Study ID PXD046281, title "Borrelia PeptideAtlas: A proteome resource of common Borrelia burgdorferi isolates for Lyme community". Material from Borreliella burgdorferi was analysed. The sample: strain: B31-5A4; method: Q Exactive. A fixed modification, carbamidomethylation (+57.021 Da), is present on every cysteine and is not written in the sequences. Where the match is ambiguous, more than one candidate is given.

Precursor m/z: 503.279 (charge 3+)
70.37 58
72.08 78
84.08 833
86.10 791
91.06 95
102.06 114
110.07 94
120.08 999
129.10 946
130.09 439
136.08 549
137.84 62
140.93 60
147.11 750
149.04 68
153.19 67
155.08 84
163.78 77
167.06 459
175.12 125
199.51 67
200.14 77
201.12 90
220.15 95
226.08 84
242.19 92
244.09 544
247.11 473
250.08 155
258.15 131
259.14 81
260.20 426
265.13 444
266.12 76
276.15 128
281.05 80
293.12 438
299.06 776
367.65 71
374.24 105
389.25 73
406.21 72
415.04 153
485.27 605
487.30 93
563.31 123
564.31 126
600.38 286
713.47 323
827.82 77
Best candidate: not identified
Precursor neutral mass: 1506.815 Da